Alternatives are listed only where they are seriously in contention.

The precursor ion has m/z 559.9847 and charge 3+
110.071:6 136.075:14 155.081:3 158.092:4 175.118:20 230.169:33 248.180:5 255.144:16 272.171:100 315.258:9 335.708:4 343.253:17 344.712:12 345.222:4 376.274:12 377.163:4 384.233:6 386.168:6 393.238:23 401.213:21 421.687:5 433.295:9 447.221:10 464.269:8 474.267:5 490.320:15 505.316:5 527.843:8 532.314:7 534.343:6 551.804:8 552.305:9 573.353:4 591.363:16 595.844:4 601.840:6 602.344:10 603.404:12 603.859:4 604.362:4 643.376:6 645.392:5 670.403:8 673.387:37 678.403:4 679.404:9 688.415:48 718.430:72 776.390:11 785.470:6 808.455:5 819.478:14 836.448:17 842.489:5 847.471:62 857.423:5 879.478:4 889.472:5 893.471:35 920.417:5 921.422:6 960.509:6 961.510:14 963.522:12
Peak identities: 376.27 is y1 +K(tmt), 433.30 is y2 +G, 534.34 is y3 +T, 591.36 is y4 +G, 688.42 is y5 +P, 344.71 is y5^2, 785.47 is y6 +P, 393.24 is y6^2, 842.49 is y7 +G, 447.22 is b2 +(tmt)-GC(cam), 673.39 is b4 +LL, 836.45 is b5 +Y, 893.47 is b6 +G, 573.35 is y4-H2O, 670.40 is y5-H2O, 335.71 is y5-H2O^2, 384.23 is y6-H2O^2, 532.31 is a3, 645.39 is a4, 808.46 is a5, 136.08 is immonium Y, 230.17 is intact tag
Top hit: (tmt)-GC(cam)LLYGPPGTGK(tmt)
Certainty: 99%
Chemical formula: C70[13C]8H126N16[15N]2O20S
Calculated monoisotopic mass: 1676.9326 Da
Intensity explained: 37%
Source protein: AAA+ ATPase domain-containing protein (PSMC6, A0ABI7WRC7)
Location: 183-194
Species: Felis catus
Neutral mass: 1676.932 Da
Stretches of unproven order: G1-C2
Further peaks fit a co-eluting peptide: (tmt)-LFIDEPR [z=2] - 175.12 is y1, 272.17 is y2, 401.21 is y3, 490.32 is b2, 603.40 is b3, 718.43 is b4, 776.39 is y6, 847.47 is b5

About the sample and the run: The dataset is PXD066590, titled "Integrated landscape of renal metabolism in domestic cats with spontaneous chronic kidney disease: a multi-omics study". The material is from Felis catus. The study profiles metabolic reprogramming in the kidneys of domestic cats with spontaneous chronic kidney disease, comparing healthy controls, early-stage (IRIS 1/2) and late-stage (IRIS 3/4) CKD. Renal cortex and medulla proteomes were measured with TMT 6-plex multiplexing, with pooled reference channels in every set, alongside serum metabolomics and tissue RNA-seq. Proteins were proteolysed with trypsin. Instrument of acquisition: Orbitrap Fusion Lumos.